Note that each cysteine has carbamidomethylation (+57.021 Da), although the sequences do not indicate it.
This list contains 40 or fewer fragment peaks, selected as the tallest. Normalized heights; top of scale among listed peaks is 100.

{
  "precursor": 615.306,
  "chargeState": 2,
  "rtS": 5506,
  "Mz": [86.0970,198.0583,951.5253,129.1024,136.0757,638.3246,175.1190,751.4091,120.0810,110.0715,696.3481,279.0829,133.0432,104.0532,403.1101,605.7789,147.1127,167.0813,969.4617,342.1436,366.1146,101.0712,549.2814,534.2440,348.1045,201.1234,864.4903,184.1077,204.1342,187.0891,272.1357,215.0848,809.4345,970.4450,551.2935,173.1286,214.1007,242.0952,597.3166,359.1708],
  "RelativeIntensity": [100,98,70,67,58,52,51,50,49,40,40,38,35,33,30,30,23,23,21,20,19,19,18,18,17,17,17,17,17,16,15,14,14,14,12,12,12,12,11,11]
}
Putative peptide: MM(+15.99)SLLSYVNR
ID confidence: 60%
Other candidates: M(+15.99)MSLLSYVNR (40%)
The fragments leave the site open.
Neutral mass: 1228.597 Da
Peaks accounted for for the leading candidate: {"imm L/I": 86.0970, "y(8)": 951.5253, "imm Y": 136.0757, "y(5)": 638.3246, "y(1)": 175.1190, "y(6)": 751.4091, "b(2)": 279.0829, "imm M": 104.0532, "b(3)": 366.1146, "b(3)-H2O": 348.1045, "int SL": 201.1234, "y(7)": 864.4903, "y(2)-NH3": 272.1357, "b(2)-CH4SO": 215.0848, "y(4)": 551.2935, "int SL-CO": 173.1286}

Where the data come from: Source species: Nematostella vectensis. Peptides were produced with trypsin as the protease. The measurements used Q Exactive as the mass spectrometer and HCD for fragmentation.